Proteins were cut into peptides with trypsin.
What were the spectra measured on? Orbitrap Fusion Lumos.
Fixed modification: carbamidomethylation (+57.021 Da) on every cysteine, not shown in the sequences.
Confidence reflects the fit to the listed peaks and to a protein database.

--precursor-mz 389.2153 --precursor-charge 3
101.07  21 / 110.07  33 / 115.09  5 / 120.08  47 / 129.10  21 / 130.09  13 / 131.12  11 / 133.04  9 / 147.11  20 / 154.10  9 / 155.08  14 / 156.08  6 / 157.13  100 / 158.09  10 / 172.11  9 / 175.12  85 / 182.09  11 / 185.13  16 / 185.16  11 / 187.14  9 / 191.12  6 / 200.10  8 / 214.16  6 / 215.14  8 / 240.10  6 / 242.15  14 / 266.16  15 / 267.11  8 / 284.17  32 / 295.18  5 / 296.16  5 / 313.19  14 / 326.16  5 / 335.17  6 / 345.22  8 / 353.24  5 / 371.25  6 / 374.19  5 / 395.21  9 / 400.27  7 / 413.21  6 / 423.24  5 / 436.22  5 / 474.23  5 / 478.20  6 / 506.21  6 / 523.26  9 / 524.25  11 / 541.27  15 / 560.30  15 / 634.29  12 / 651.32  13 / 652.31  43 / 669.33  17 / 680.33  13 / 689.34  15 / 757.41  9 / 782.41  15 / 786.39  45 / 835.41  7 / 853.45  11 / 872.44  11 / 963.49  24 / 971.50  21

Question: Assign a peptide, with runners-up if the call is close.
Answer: ALQALQQEHK (99%)

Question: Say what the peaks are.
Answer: 157.13 is a2, 652.31 is y5-NH3, 110.07 is Imm-H, 284.17 is y2, 963.49 is y8-H2O, 129.10 is y1-H2O, 101.07 is Imm-Q, 147.11 is y1, 669.33 is y5, 185.13 is b2, 541.27 is y4, 782.41 is y6, 266.16 is y2-H2O, 313.19 is b3, 242.15 is int LQ, 651.32 is y5-H2O, 130.09 is y1-NH3, 853.45 is y7, 172.11 is int QA-CO, 395.21 is y3-H2O, 523.26 is y4-H2O, 200.10 is int QA, 267.11 is int EH, 413.21 is y3, 335.17 is y5 2+, 326.16 is y5-H2O 2+, 296.16 is b3-NH3, 295.18 is b3-H2O

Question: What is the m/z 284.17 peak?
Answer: It is y2 at m/z 284.17: the last 2 residues (HK), charge 1+.